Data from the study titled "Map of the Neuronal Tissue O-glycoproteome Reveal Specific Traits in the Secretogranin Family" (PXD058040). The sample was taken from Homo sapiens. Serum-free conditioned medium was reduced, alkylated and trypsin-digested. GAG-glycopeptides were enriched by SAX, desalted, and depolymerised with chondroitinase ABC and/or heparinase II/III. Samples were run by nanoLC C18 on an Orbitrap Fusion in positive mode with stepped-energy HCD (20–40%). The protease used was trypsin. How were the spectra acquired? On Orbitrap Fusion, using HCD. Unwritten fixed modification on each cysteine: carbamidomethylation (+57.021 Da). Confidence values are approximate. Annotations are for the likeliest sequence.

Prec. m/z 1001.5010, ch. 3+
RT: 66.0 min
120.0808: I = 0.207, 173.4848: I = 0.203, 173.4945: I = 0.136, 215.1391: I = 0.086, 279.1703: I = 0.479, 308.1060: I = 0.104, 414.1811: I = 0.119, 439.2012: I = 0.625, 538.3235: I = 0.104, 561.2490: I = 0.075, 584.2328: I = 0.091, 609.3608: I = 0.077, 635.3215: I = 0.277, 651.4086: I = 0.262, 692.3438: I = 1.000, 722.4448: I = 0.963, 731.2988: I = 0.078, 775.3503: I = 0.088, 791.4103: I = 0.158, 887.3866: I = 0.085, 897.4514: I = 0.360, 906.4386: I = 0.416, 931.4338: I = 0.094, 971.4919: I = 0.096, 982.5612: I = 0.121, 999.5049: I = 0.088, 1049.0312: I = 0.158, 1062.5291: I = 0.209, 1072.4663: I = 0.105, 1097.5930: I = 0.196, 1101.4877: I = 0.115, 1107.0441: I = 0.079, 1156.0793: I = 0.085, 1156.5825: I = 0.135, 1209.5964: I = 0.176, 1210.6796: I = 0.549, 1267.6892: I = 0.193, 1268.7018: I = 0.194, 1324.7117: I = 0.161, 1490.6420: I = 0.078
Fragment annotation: 279.1703 = y2+; 439.2012 = y3+; 635.3215 = y5+; 692.3438 = y6+; 791.4103 = y7+; 906.4386 = y8+; 1062.5291 = y10+; 1209.5964 = y11+; 538.3235 = b5+; 651.4086 = b6+; 722.4448 = b7+; 982.5612 = b9+; 1097.5930 = b10+; 1210.6796 = b11+; 1267.6892 = b12+; 1324.7117 = b13+; 308.1060 = int(CF); 414.1811 = int(GPVC); 609.3608 = int(PIVDIA); 120.0808 = immonium F; 1268.7018 = b12+ 13C
Putative peptide: LPIVDIAPYDIGGPDQEFGVDVGPVCFL [0.99]
PTMs: only the fixed ones
Elemental formula: C139H208N30O42S
Theoretical neutral mass: 3001.4783 Da
Precursor error: +1.0 ppm
Explained intensity: 75%
Species: Homo sapiens
Observed mass: 3001.481 Da
Order not shown by the fragments: L1-D5, P8-Y9, P14-E17, G19-V20, P24-V25, F27-L28